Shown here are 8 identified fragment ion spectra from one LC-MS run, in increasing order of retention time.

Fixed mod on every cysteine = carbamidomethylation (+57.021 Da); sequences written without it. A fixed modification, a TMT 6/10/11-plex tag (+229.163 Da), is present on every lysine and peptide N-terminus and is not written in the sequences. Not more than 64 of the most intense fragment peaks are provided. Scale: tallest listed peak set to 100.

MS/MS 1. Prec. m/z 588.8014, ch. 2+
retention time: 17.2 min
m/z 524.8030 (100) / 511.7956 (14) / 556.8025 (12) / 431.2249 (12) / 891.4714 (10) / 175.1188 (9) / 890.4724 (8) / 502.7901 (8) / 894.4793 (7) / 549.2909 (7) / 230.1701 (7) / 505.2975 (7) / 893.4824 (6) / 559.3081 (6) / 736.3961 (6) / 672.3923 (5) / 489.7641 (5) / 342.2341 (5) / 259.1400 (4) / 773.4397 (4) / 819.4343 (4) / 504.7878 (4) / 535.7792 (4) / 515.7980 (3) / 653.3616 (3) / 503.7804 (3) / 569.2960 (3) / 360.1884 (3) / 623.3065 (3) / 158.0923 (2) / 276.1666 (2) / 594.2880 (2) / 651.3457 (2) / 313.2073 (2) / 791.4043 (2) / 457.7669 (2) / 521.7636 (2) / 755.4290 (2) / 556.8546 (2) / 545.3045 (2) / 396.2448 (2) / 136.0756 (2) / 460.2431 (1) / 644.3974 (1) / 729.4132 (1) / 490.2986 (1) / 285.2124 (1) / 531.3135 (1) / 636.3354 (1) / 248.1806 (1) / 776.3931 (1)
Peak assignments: y1 +R at 175.1188; y2 +T at 276.1666; y4 +LT at 490.2986; y5 +Y at 653.3616; y1-NH3 at 158.0923; y2-NH3 at 259.1400; y3-NH3 at 360.1884; y5-NH3 at 636.3354; y6-CH4SO at 736.3961; b2-CH4SO at 460.2431; b3-CH4SO at 623.3065; parent-CH4SO(2+) at 556.8025; immonium Y at 136.0756; cleaved tag at 230.1701
Interpretation: M(ox)M(ox)YLTTR (90%)
Mods: oxidation on M1 and oxidation on M2 | Calculated mass: 1175.5882 Da | Matched intensity: 18% | Precursor neutral mass: 1175.588 Da

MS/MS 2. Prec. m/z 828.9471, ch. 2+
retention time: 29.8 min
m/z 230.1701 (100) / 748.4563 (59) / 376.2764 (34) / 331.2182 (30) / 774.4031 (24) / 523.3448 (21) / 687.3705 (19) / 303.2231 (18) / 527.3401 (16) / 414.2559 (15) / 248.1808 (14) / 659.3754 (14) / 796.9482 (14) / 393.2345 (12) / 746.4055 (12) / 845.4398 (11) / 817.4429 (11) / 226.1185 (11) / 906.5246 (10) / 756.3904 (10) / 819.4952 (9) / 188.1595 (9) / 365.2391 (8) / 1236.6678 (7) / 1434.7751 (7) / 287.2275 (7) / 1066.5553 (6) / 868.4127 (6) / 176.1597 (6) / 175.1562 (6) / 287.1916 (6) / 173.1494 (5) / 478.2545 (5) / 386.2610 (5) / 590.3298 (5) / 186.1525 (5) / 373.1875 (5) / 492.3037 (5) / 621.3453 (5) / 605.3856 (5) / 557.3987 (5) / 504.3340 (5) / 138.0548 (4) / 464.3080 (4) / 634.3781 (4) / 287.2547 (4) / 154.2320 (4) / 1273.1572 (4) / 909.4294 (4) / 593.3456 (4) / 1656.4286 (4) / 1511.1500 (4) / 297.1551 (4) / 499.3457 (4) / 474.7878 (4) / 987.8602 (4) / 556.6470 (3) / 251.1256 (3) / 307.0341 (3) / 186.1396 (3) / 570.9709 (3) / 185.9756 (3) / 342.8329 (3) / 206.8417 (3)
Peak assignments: y1 +K at 376.2764; y2 +F at 523.3448; y4 +PQ at 748.4563; y5 +A at 819.4952; y6 +S at 906.5246; y7 +C at 1066.5553; y8(2+) +L at 590.3298; b1 +T at 331.2182; b2 +M(ox) at 478.2545; y3-NH3 at 634.3781; b2-CH4SO at 414.2559; b3-CH4SO at 527.3401; b4-CH4SO at 687.3705; b5-CH4SO at 774.4031; b6-CH4SO at 845.4398; a1 at 303.2231; parent-CH4SO(2+) at 796.9482; APQ internal at 297.1551; PQF internal at 373.1875; cleaved tag at 230.1701
Interpretation: TM(ox)LCSAPQFK (99%)
Mods: oxidation on M2 | Calculated mass: 1655.8781 Da | Matched intensity: 61% | Precursor neutral mass: 1655.880 Da

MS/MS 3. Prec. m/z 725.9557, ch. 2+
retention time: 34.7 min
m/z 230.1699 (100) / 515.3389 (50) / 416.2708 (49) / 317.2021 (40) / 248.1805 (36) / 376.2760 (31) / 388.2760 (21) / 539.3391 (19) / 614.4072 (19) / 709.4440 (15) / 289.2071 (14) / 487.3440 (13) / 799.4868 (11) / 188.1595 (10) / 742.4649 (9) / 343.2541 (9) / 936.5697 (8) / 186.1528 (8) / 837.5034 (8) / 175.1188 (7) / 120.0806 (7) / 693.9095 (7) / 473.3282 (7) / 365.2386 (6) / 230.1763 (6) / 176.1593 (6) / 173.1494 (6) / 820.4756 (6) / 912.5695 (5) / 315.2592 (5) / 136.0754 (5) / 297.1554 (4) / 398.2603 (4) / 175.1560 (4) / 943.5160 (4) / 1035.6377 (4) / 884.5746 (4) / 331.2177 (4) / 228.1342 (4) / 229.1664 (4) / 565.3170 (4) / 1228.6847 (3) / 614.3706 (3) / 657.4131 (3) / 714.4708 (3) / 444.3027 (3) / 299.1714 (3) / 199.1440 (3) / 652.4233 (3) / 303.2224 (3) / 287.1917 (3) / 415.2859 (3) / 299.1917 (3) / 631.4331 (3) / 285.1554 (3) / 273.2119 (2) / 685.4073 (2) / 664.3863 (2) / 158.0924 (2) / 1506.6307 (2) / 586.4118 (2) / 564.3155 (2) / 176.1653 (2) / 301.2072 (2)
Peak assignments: y1 +K at 376.2760; y2 +Y at 539.3391; y3 +L at 652.4233; y4 +G at 709.4440; y5 +Q at 837.5034; y6 +V at 936.5697; y7 +V at 1035.6377; b1 +S at 317.2021; b2 +V at 416.2708; b3 +V at 515.3389; b4 +V at 614.4072; b5 +Q at 742.4649; b6 +G at 799.4868; b7 +L at 912.5695; y5-NH3 at 820.4756; b2-H2O at 398.2603; a1 at 289.2071; a2 at 388.2760; a3 at 487.3440; a4 at 586.4118; a5 at 714.4708; a7 at 884.5746; VV internal at 199.1440; VQ internal at 228.1342; VQG internal at 285.1554; QGL internal at 299.1714; immonium Y at 136.0754; cleaved tag at 230.1699
Interpretation: SVVVQGLYK (99%)
Mods: only the fixed ones | Calculated mass: 1449.8961 Da | Matched intensity: 71% | Precursor neutral mass: 1449.897 Da

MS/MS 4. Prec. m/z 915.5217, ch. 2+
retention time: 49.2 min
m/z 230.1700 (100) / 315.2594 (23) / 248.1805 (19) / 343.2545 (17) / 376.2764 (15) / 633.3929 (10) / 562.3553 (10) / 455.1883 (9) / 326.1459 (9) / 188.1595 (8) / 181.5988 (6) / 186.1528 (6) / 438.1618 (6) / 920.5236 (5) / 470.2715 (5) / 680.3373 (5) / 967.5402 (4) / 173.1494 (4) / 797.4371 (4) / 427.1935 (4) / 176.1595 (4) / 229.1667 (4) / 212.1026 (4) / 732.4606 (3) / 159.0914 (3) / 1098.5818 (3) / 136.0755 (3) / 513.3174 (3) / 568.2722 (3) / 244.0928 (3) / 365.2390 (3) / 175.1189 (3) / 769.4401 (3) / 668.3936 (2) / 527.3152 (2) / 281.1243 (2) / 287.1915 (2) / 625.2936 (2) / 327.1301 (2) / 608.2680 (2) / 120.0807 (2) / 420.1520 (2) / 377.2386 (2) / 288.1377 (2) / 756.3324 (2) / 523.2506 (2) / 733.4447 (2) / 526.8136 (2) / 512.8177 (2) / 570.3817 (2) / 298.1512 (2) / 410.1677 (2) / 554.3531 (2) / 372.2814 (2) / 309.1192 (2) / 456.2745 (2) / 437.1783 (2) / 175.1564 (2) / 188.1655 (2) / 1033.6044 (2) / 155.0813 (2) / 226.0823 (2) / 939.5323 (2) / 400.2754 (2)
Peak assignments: y1 +K at 376.2764; y2 +W at 562.3553; y3 +A at 633.3929; y4 +V at 732.4606; y6 +GM at 920.5236; y7 +I at 1033.6044; b1 +L at 343.2545; b4 +PGG at 554.3531; b5 +N at 668.3936; b6 +E at 797.4371; b8 +IG at 967.5402; b9 +M at 1098.5818; a1 at 315.2594; a6 at 769.4401; PGG internal at 212.1026; GMV internal at 288.1377; PGGN internal at 326.1459; PGGNE internal at 455.1883; PGGNEI internal at 568.2722; immonium W at 159.0914; cleaved tag at 230.1700
Interpretation: LPGGNEIGMVAWK (99%)
Mods: only the fixed ones | Calculated mass: 1829.0275 Da | Matched intensity: 63% | Precursor neutral mass: 1829.029 Da

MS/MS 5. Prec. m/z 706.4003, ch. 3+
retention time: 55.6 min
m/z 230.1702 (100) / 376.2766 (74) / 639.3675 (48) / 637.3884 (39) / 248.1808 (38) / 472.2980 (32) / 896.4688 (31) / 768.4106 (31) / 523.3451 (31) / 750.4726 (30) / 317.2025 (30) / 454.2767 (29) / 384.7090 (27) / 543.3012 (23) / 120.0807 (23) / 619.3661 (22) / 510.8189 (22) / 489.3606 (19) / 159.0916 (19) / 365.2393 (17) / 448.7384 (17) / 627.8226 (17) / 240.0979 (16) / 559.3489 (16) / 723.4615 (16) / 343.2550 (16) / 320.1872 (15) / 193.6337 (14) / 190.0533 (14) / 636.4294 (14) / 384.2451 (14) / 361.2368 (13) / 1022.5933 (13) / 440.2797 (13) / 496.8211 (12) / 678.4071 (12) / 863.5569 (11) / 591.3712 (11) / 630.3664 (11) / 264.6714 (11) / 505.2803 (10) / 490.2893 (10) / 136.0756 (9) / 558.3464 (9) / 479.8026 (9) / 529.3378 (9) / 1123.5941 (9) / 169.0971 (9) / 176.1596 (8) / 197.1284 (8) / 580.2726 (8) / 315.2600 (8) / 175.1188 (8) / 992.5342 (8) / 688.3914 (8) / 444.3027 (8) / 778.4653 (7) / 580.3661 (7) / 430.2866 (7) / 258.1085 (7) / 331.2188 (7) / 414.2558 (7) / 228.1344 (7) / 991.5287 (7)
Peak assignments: y1 +K at 376.2766; y2 +F at 523.3451; y3 +N at 637.3884; y4 +L at 750.4726; y5 +L at 863.5569; b1 +S at 317.2025; b2 +P at 414.2558; b4 +PQ at 639.3675; b5 +E at 768.4106; b6 +Q at 896.4688; b8 +IN at 1123.5941; b7-NH3 at 992.5342; PPQEQ internal at 580.2726; immonium F at 120.0807; cleaved tag at 230.1702
Interpretation: SPPQEQINMLLNFK (99%)
Mods: only the fixed ones | Calculated mass: 2116.1756 Da | Matched intensity: 42% | Precursor neutral mass: 2116.179 Da

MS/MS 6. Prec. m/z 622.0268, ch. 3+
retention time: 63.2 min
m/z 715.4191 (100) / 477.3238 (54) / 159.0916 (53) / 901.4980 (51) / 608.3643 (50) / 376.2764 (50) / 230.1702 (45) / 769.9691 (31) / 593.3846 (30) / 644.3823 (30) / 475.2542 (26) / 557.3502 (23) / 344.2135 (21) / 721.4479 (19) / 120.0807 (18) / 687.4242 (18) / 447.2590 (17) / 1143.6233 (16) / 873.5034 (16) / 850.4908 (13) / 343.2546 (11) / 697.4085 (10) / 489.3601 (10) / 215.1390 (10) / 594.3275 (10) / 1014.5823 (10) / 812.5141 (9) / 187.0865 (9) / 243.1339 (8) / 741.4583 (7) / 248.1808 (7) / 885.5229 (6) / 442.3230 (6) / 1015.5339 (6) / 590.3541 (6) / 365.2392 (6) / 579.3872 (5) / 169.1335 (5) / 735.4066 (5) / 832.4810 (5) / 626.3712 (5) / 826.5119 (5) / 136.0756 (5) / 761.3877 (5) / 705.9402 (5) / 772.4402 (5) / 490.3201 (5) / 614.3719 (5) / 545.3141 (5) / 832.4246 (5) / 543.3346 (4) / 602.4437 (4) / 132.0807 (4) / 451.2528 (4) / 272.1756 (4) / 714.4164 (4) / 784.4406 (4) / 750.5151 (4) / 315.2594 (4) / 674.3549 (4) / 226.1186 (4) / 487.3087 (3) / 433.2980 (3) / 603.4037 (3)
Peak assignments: y1 +K at 376.2764; y2 +T at 477.3238; y3 +M at 608.3643; y4 +I at 721.4479; y5 +E at 850.4908; b1 +L at 343.2546; b2 +V at 442.3230; b3 +D at 557.3502; b4 +S at 644.3823; b5 +A at 715.4191; b6 +W at 901.4980; b7 +L at 1014.5823; b8 +E at 1143.6233; y3-H2O at 590.3541; y5-H2O at 832.4810; b4-H2O at 626.3712; b5-H2O at 697.4085; a1 at 315.2594; a5 at 687.4242; a6 at 873.5034; LE-CO internal at 215.1390; LE internal at 243.1339; immonium W at 159.0916; cleaved tag at 230.1702
Interpretation: LVDSAWLEIMTK (99%)
Mods: only the fixed ones | Calculated mass: 1863.0582 Da | Matched intensity: 66% | Precursor neutral mass: 1863.059 Da

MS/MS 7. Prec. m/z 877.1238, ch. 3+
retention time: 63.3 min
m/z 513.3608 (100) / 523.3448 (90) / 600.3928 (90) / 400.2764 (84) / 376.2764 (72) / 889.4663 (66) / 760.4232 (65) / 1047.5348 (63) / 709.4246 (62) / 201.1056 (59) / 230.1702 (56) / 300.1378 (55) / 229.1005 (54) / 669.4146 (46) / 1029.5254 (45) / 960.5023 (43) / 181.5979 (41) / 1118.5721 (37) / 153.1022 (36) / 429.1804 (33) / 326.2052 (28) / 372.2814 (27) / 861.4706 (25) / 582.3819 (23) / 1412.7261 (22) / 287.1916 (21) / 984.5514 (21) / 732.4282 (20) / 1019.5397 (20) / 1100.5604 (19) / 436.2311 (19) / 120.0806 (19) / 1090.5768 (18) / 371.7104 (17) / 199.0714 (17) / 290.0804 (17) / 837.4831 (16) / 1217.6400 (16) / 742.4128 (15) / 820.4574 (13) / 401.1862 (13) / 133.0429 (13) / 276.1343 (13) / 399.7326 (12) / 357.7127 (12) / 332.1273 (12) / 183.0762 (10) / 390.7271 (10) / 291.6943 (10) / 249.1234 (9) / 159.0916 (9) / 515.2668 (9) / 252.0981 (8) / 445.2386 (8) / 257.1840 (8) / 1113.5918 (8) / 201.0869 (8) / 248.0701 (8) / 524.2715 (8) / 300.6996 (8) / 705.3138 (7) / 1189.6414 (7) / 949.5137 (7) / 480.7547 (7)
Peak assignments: y1 +K at 376.2764; y2 +F at 523.3448; y3 +W at 709.4246; y4 +Q at 837.4831; y5 +F at 984.5514; y6 +E at 1113.5918; y9 +PMA at 1412.7261; b1 +G at 287.1916; b2 +I at 400.2764; b3 +L at 513.3608; b4 +S at 600.3928; b5 +C at 760.4232; b6 +E at 889.4663; b7 +A at 960.5023; b8 +S at 1047.5348; b9 +A at 1118.5721; b10 +V at 1217.6400; y4-NH3 at 820.4574; b4-H2O at 582.3819; b5-H2O at 742.4128; b8-H2O at 1029.5254; b9-H2O at 1100.5604; a2 at 372.2814; a5 at 732.4282; a6 at 861.4706; a8 at 1019.5397; a9 at 1090.5768; a10 at 1189.6414; EA-H2O internal at 183.0762; EA internal at 201.0869; PM-CO internal at 201.1056; PM internal at 229.1005; SC internal at 248.0701; FQ internal at 276.1343; CE internal at 290.0804; PMA internal at 300.1378; MAE internal at 332.1273; PMAE internal at 429.1804; immonium F at 120.0806; immonium C(cam) at 133.0429; immonium W at 159.0916; cleaved tag at 230.1702
Interpretation: GILSCEASAVPMAEFQWFK (99%)
Mods: only the fixed ones | Calculated mass: 2628.3486 Da | Matched intensity: 81% | Precursor neutral mass: 2628.350 Da

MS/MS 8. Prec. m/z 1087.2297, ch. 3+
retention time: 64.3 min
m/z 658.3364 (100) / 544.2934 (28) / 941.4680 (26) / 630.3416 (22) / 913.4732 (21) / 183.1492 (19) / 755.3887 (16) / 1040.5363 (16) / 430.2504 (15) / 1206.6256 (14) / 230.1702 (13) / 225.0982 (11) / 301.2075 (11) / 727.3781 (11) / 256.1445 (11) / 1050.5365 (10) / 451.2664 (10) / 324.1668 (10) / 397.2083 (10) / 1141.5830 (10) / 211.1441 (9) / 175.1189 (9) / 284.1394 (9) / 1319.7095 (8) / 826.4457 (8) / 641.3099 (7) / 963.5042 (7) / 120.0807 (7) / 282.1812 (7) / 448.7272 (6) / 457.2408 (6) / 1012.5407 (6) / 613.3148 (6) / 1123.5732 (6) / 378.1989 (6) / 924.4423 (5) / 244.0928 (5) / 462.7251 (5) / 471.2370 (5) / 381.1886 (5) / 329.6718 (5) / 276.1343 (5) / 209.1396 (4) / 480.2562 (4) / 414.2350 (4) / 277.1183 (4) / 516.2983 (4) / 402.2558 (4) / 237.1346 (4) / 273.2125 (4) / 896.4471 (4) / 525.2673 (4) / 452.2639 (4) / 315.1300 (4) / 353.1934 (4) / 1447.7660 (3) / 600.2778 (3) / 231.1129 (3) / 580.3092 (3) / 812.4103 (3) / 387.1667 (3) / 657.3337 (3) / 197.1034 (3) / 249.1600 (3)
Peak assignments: y1 +R at 175.1189; y3 +YI at 451.2664; y4 +E at 580.3092; y5 +F at 727.3781; y6 +V at 826.4457; y7 +H at 963.5042; y8 +S at 1050.5365; y10 +GV at 1206.6256; y11 +L at 1319.7095; y12 +Q at 1447.7660; b1 +A at 301.2075; b2 +E at 430.2504; b3 +N at 544.2934; b4 +N at 658.3364; b5 +P at 755.3887; b6 +W at 941.4680; b7 +V at 1040.5363; b8 +T at 1141.5830; b4-NH3 at 641.3099; b6-NH3 at 924.4423; b8-H2O at 1123.5732; a1 at 273.2125; a2 at 402.2558; a3 at 516.2983; a4 at 630.3416; a6 at 913.4732; a7 at 1012.5407; PI-CO internal at 183.1492; SH-CO internal at 197.1034; HV-CO internal at 209.1396; PI internal at 211.1441; SH internal at 225.0982; HV internal at 237.1346; EN internal at 244.0928; PW-CO internal at 256.1445; QF internal at 276.1343; FE internal at 277.1183; PIA internal at 282.1812; PW internal at 284.1394; ADQ internal at 315.1300; VSH internal at 324.1668; GVSH internal at 381.1886; PIAD internal at 397.2083; SHVF internal at 471.2370; PIADQ internal at 525.2673; immonium F at 120.0807; cleaved tag at 230.1702
Interpretation: AENNPWVTPIADQFQLGVSHVFEYIR (99%)
Mods: only the fixed ones | Calculated mass: 3258.6665 Da | Matched intensity: 88% | Precursor neutral mass: 3258.667 Da

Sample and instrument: The specimen is from Rattus norvegicus. Sample details: material: whole brain. Enzymatic digestion was performed using trypsin. These are HCD spectra acquired on Orbitrap Fusion.